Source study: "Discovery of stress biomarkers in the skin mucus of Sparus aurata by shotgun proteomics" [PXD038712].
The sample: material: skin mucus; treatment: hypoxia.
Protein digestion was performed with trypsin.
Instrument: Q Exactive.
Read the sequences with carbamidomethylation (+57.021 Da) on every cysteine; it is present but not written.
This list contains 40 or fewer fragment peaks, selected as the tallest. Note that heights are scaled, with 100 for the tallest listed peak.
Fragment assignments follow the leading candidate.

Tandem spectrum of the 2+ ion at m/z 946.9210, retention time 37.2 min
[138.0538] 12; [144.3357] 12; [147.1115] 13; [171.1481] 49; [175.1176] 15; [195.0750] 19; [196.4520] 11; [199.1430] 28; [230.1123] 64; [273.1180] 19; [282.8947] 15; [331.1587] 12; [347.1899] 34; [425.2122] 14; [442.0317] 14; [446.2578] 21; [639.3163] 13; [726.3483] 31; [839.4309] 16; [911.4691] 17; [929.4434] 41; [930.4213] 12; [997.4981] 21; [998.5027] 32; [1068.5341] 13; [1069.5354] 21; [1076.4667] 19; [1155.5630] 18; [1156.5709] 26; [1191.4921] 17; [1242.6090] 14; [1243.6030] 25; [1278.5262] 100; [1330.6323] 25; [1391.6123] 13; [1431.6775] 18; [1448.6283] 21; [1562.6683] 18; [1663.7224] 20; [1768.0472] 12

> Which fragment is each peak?
y1 147.1115
y3 347.1899
y4 446.2578
y9 1076.4667
y10 1191.4921
y11 1278.5262
y12 1391.6123
y13 1448.6283
y14 1562.6683
y15 1663.7224
b2 230.1123
b3 331.1587
internal TNG 273.1180

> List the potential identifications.
* TQTNGISDDEEQEVAEK | 99%

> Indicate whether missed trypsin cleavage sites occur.
No missed cleavages.

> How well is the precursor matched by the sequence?
Theory gives m/z 946.9214; the error is then -0.5 ppm.

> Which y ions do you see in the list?
y1, y3, y4, y9, y10, y11, y12, y13, y14 and y15.

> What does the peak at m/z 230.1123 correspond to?
The peak at m/z 230.1123 belongs to b2, i.e. the first 2 residues (TQ), charge 1+.